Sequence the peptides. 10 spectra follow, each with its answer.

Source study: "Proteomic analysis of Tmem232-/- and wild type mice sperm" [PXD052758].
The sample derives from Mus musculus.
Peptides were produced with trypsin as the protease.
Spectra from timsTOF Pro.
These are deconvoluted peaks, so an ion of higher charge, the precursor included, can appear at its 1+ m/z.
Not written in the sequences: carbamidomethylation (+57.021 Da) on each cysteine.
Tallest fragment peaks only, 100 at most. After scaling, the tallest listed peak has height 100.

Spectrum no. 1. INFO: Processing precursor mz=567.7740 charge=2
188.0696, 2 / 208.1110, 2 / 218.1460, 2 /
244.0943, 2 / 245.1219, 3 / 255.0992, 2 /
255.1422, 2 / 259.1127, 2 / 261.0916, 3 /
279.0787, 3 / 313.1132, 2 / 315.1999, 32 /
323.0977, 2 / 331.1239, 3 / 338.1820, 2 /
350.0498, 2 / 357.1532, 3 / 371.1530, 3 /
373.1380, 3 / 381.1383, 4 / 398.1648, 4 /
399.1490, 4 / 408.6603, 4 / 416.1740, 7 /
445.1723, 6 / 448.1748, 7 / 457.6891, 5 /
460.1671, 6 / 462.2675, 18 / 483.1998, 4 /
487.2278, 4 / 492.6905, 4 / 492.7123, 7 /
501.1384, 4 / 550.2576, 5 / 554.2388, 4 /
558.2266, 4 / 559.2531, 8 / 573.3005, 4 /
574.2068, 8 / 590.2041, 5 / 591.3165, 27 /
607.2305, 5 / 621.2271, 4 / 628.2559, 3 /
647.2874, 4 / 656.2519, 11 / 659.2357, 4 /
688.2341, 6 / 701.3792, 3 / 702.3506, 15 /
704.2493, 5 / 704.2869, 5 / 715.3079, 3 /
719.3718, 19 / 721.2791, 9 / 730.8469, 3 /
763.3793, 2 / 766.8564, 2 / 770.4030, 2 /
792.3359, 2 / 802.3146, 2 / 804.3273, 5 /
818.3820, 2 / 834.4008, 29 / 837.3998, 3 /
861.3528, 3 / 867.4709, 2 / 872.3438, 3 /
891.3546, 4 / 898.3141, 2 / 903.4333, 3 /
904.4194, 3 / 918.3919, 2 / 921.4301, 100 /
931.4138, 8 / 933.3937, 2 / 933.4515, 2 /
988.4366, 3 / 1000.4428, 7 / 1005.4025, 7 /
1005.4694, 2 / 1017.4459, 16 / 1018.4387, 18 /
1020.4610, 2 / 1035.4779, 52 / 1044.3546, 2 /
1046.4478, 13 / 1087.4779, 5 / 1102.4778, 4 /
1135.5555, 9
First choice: VNSDQEFPAK
Confidence: near certain
Mass error: -1.6 ppm
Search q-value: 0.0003
Source protein: Collagen alpha-5(VI) chain (Col6a5, A6H584)
Organism: Mus musculus
Labelled peaks:
ion	m/z
y8	921.4301
y9	1035.4779
y3	315.1999
y7	834.4008
y5	591.3165
y6	719.3718
y9-NH3	1018.4387
y4	462.2675
y9-H2O	1017.4459
y6-NH3	702.3506
b6-NH3	656.2519
precursor-NH3(2+)	559.2531
b4	416.1740
internal-SDQE	460.1671
b4-NH3	399.1490
y5-H2O	573.3005
b4-H2O	398.1648
internal-SDQ	331.1239
y8-H2O	903.4333
y8-NH3	904.4194
internal-DQE	373.1380
b9	988.4366
y2	218.1460
internal-DQ	244.0943
internal-SDQ-H2O	313.1132

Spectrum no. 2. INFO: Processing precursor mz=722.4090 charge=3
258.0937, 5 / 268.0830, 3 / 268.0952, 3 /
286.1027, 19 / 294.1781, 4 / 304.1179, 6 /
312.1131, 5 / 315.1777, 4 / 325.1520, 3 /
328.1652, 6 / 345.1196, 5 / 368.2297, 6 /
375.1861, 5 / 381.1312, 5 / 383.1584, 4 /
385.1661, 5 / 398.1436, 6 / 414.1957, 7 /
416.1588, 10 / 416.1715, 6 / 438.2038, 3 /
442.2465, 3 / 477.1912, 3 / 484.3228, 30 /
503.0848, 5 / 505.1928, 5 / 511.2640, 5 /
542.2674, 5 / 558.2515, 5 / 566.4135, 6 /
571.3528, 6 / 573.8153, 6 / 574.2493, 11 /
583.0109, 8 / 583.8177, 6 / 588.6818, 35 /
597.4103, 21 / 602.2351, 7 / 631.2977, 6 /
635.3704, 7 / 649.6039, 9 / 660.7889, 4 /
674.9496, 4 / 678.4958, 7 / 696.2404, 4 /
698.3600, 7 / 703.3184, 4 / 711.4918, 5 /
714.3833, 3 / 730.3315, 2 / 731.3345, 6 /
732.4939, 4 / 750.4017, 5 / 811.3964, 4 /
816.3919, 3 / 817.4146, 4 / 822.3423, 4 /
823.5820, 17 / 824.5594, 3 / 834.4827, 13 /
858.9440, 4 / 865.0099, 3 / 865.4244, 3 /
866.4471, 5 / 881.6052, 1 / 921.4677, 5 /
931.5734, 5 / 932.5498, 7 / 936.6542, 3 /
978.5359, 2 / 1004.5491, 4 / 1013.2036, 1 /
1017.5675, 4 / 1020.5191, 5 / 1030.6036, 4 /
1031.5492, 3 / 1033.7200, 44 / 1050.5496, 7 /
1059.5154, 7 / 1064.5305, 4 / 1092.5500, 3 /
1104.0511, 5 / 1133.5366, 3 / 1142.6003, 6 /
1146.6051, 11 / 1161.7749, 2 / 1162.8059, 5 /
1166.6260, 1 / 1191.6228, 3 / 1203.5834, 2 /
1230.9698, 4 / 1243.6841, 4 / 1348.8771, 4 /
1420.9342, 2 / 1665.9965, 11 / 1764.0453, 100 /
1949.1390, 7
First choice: DTSVPCSAWKPLLLIVPLR
Confidence: very likely
Mass error: -1.2 ppm
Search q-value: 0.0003
Labelled peaks:
ion	m/z
y9	1033.7200
y4	484.3228
y5	597.4103
b3-H2O	286.1027
y7	823.5820
y14	1665.9965
internal-PCSA	416.1588
y17	1949.1390
y3-NH3	368.2297
b3	304.1179
b10-NH3(2+)	558.2515
y16(2+)	931.5734
b4-H2O	385.1661
internal-CSAW	505.1928
y8	936.6542

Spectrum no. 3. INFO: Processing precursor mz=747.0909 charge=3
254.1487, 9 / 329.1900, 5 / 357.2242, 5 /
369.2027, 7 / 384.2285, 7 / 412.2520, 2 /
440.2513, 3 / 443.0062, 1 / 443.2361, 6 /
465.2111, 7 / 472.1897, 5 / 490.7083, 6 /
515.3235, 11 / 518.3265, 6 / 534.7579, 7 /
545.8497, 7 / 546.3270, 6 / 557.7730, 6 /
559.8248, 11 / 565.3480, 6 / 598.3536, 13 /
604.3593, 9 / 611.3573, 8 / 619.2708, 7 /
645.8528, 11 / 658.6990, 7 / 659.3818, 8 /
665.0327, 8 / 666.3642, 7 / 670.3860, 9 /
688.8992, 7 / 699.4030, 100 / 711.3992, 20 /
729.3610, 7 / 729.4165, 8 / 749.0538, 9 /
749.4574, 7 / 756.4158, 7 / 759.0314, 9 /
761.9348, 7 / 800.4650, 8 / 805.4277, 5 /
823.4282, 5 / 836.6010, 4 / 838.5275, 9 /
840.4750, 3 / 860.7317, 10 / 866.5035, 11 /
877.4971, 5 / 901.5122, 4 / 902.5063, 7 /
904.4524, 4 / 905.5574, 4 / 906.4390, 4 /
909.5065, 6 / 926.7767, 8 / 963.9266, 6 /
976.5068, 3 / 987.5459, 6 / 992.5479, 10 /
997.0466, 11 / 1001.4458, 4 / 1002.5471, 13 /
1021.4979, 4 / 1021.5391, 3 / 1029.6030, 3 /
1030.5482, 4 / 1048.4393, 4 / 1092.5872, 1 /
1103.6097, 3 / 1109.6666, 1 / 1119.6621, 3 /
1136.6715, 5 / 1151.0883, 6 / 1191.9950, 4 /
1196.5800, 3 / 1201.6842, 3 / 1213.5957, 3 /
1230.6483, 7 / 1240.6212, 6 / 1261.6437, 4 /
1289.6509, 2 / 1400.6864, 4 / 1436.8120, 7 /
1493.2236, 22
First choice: TKPASLAPVLGTTTTTPSPSAIK
Confidence: very likely
Mass error: +1.7 ppm
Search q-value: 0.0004
Source protein: Papillary Renal Cell carcinoma (Translocation-associated) (Prcc, Q9EQC8)
Organism: Mus musculus
Labelled peaks:
ion	m/z
y7	699.4030
b15-H2O(2+)	711.3992
y10	1002.5471
b6	598.3536
y21-NH3(2+)	997.0466
b12-H2O(2+)	559.8248
y5	515.3235
y8	800.4650
internal-KPAS	384.2285
b19-H2O(2+)	902.5063
b16-H2O(2+)	761.9348
b12	1136.6715
y9	901.5122
y13	1261.6437
internal-PASLA	440.2513
b12-NH3	1119.6621
y11	1103.6097

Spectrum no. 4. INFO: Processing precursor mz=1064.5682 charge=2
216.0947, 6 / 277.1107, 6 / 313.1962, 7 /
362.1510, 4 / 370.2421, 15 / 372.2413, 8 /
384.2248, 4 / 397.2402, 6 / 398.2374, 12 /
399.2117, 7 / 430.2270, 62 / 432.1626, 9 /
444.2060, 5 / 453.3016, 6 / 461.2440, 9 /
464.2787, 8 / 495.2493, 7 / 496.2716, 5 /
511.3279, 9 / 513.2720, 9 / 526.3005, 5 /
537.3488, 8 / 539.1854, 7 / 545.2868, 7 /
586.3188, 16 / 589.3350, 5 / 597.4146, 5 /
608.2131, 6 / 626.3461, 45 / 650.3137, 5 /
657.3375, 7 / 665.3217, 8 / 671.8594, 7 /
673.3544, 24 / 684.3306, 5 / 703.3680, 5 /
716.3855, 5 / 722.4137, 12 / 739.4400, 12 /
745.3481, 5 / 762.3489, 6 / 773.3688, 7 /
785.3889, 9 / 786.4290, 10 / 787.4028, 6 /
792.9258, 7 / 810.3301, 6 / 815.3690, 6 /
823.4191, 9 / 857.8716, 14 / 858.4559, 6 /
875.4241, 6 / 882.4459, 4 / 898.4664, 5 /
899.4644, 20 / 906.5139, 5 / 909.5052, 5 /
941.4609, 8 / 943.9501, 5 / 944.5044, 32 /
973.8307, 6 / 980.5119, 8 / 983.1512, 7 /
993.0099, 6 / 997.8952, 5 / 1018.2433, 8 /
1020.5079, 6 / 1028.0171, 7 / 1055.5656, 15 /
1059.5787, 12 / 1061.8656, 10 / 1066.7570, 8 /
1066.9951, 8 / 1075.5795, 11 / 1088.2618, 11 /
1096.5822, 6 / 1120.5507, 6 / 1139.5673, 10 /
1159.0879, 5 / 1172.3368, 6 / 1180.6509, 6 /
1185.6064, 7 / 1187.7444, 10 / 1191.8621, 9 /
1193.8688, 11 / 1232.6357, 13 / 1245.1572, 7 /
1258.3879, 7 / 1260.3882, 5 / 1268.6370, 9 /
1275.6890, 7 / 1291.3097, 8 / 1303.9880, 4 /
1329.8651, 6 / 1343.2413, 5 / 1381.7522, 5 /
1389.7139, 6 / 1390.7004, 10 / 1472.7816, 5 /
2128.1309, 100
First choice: IGNILDLCTALSALSGVPADK
Confidence: near certain
Mass error: -1.3 ppm
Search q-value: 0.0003
Source protein: Ubiquitin carboxyl-terminal hydrolase 15 (Usp15, Q8R5H1)
Organism: Mus musculus
Labelled peaks:
ion	m/z
precursor	2128.1309
y4	430.2270
b6	626.3461
y10	944.5044
y7	673.3544
b8	899.4644
y6	586.3188
precursor-H2O(2+)	1055.5656
a4	370.2421
b4	398.2374
b7-NH3	722.4137
b7	739.4400
y8	786.4290
b5	511.3279
y14	1389.7139
b8-NH3	882.4459

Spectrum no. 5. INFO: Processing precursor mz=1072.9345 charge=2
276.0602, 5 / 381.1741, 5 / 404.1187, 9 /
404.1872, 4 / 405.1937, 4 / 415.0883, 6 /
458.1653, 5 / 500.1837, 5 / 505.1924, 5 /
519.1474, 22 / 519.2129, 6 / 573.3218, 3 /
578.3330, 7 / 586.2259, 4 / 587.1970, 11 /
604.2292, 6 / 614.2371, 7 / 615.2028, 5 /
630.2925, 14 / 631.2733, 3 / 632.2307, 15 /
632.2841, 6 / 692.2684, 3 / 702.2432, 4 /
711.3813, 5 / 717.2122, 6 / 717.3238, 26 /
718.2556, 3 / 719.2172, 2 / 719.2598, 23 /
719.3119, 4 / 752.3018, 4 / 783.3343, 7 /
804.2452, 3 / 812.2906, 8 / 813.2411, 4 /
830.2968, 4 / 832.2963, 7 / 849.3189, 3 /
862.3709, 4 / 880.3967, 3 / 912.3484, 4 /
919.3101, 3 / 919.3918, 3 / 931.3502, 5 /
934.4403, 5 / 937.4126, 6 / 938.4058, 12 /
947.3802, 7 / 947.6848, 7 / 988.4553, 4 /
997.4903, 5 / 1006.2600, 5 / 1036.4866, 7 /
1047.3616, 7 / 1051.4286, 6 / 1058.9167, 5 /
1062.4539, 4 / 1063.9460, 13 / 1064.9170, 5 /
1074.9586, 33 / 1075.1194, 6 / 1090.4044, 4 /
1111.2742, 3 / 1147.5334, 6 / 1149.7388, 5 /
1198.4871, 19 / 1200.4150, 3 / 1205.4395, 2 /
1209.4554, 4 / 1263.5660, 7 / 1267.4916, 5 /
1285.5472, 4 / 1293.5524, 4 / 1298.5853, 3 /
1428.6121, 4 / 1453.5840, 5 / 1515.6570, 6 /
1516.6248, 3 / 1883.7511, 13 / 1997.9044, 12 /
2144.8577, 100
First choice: NECDISEVCTGYSPECPK
Confidence: near certain
Mass error: +2.2 ppm
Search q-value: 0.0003
Source protein: Disintegrin and metalloproteinase domain-containing protein 7 (Adam7, O35227)
Organism: Mus musculus
Labelled peaks:
ion	m/z
precursor	2144.8577
y6	717.3238
b6	719.2598
b4	519.1474
y10	1198.4871
b5	632.2307
y5	630.2925
precursor-H2O(2+)	1063.9460
y16-H2O	1883.7511
b3	404.1187
b8	947.3802
y8	937.4126
b5-NH3	615.2028
y7-H2O	862.3709
b7-H2O	830.2968
b6-NH3	702.2432
y8-H2O	919.3918
y7	880.3967

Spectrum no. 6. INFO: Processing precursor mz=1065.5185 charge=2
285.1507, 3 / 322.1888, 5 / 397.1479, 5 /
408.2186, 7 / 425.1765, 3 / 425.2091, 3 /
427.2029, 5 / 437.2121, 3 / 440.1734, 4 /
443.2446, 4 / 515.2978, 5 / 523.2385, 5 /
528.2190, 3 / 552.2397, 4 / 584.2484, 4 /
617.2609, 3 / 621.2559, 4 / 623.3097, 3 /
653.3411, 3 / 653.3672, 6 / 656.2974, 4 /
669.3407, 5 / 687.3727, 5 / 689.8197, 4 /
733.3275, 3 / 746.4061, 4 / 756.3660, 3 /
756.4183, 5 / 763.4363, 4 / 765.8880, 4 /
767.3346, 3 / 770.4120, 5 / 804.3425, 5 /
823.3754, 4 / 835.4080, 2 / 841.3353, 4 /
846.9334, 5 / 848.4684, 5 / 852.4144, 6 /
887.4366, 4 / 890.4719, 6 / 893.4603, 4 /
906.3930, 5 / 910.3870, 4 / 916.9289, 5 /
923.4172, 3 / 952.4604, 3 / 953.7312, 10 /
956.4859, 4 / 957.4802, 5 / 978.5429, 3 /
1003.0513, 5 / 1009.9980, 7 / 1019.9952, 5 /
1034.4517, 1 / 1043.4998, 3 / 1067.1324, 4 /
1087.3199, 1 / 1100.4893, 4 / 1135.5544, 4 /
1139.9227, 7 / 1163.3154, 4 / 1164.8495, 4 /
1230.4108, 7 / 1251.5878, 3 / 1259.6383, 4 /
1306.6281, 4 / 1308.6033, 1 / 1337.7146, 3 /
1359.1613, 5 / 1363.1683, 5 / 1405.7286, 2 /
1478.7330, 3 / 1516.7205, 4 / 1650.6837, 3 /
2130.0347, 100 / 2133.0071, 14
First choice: AHIDDSQIDELASIVDFNK
Confidence: very likely
Mass error: -2.5 ppm
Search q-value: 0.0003
Source protein: Serine/threonine-protein phosphatase with EF-hands 1 (Ppef1, O35655)
Organism: Mus musculus
Labelled peaks:
ion	m/z
precursor	2130.0347
y3	408.2186
b3	322.1888
b6-H2O	621.2559
b13-NH3(2+)	689.8197
y8	893.4603
b5	552.2397
y17-H2O(2+)	952.4604
b4	437.2121
b7	767.3346
b12	1308.6033

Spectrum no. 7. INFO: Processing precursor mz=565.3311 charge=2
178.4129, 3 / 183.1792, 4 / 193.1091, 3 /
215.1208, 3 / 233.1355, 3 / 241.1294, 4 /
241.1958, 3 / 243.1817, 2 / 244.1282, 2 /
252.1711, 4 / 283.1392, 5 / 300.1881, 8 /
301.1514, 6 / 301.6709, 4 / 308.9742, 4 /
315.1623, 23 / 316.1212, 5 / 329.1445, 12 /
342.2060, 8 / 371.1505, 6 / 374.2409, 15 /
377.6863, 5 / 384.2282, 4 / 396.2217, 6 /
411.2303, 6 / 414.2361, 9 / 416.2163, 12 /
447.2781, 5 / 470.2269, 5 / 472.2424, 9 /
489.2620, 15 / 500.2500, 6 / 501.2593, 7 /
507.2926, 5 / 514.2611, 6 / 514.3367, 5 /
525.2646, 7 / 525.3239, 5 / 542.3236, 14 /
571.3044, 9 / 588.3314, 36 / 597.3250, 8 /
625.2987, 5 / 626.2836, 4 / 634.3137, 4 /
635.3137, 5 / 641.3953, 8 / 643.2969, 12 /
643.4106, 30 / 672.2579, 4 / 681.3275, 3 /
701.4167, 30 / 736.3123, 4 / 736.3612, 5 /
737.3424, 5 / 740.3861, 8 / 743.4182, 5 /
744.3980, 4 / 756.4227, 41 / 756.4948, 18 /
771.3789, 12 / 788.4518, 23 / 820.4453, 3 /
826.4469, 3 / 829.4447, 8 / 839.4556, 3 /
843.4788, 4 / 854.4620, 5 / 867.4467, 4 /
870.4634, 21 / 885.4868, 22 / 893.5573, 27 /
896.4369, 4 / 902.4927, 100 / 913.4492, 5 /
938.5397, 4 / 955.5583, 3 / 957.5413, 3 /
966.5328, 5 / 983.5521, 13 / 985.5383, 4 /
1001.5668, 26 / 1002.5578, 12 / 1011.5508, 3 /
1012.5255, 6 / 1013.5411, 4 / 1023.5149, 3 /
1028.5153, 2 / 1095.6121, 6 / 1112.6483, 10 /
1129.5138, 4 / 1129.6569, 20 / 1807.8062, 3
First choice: KVNSLVDNLK
Confidence: near certain
Mass error: -2.3 ppm
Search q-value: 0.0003
Source protein: Matrilysin (Mmp7, Q10738)
Organism: Mus musculus
Labelled peaks:
ion	m/z
y8	902.4927
b7	756.4227
y5	588.3314
y6	701.4167
y9	1001.5668
y7	788.4518
b8	870.4634
precursor	1129.6569
y4	489.2620
y3	374.2409
b5	542.3236
b9	983.5521
internal-VDN	329.1445
y5-NH3	571.3044
y4-NH3	472.2424
internal-VNSL	414.2361
y6-H2O(2+)	342.2060
b6	641.3953
internal-SLV	300.1881
b4-H2O	411.2303
internal-VNS	301.1514
a5	514.3367
internal-VNS-H2O	283.1392
b9-NH3	966.5328
a9	955.5583

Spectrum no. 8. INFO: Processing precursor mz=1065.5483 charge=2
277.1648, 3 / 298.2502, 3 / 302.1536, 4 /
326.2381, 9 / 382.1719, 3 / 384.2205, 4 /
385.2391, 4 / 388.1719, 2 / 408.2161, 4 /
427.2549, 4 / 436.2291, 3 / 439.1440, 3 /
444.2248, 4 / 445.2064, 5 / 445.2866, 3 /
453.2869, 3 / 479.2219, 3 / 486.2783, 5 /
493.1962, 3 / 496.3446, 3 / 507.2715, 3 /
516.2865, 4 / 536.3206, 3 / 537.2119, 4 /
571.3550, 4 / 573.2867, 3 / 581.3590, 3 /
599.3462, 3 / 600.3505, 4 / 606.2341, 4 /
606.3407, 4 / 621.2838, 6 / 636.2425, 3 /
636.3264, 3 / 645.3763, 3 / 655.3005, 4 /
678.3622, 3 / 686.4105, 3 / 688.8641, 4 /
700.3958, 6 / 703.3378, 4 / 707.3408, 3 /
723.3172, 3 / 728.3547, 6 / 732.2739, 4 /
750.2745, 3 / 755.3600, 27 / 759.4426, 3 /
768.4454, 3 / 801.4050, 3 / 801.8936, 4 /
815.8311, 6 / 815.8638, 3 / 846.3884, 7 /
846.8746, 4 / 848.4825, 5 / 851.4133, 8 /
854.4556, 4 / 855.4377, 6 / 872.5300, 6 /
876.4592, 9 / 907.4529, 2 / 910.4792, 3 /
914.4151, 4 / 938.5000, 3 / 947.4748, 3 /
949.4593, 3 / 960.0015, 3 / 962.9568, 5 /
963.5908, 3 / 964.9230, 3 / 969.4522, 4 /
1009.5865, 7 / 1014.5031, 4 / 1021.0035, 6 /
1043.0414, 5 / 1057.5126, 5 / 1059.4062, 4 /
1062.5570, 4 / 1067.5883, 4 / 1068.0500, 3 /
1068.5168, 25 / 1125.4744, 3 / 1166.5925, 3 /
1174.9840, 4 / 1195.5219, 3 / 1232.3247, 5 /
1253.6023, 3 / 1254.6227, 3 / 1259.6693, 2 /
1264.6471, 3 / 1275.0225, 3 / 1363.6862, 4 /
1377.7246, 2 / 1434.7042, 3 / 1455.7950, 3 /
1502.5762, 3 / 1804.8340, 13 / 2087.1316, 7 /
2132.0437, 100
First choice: VLILCGGYSVVDVTSFEGSK
Confidence: very likely
Mass error: +5.0 ppm
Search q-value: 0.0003
Source protein: Galectin-3-binding protein (Lgals3bp, Q07797)
Organism: Mus musculus
Labelled peaks:
ion	m/z
y7	755.3600
y10	1068.5168
y17	1804.8340
b3	326.2381
b8	876.4592
y16(2+)	846.3884
y9	969.4522
internal-ILCG	444.2248
b10	1062.5570
a3	298.2502
b5-H2O	581.3590
y12	1254.6227

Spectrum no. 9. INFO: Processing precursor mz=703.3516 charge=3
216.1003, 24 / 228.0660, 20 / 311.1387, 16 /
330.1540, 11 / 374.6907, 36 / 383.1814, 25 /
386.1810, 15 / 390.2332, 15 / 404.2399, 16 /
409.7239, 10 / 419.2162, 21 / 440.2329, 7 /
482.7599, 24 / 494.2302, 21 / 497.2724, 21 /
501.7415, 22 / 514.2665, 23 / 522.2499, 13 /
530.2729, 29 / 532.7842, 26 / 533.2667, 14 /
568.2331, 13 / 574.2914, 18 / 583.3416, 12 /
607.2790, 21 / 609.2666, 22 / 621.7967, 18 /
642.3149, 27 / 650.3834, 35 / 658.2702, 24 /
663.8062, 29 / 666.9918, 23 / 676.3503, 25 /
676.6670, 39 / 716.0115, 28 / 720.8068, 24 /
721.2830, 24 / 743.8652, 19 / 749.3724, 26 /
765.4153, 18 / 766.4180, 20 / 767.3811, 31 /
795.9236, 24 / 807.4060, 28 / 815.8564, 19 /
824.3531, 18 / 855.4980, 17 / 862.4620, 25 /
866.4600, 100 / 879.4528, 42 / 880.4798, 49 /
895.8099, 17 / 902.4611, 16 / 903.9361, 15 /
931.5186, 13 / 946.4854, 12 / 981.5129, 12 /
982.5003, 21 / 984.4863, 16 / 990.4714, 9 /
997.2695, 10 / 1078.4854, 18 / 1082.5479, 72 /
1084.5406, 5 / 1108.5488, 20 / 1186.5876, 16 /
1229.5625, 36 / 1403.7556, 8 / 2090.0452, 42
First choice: NLHGVTGSLM(ox)TDTDFVSAVK
Confidence: very likely
Mass error: +3.5 ppm
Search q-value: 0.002
Source protein: A-kinase anchor protein 3 (Akap3, O88987)
Organism: Mus musculus
Labelled peaks:
ion	m/z
y8	866.4600
y10	1082.5479
b9	879.4528
b8-H2O(2+)	374.6907
y11	1229.5625
y6	650.3834
b13-NH3(2+)	663.8062
b8-NH3	749.3724
y14(2+)	743.8652
y7	765.4153
b12(2+)	621.7967
y10-NH3(2+)	533.2667
b9(2+)	440.2329

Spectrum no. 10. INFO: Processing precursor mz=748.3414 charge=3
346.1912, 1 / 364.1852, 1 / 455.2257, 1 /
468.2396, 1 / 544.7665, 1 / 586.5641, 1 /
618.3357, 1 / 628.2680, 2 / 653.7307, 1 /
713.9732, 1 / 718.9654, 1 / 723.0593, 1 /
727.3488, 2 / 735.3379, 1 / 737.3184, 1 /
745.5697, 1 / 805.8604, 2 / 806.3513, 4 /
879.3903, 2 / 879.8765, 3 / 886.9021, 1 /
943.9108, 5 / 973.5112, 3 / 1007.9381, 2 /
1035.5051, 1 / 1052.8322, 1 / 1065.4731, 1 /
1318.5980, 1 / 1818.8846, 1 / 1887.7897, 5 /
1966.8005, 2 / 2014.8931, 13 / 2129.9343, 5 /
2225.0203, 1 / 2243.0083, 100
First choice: LDKEFYEDDDRAEAEEIR
Confidence: very likely
Mass error: -0.1 ppm
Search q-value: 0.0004
Source protein: Leucine-rich repeat-containing protein 23 (Lrrc23, O35125)
Organism: Mus musculus
Labelled peaks:
ion	m/z
precursor	2243.0083
y16	2014.8931
y17	2129.9343
y15(2+)	943.9108
y8	973.5112
y14(2+)	879.3903
y13(2+)	805.8604
y17(2+)	1065.4731
y11	1318.5980
y9(2+)	544.7665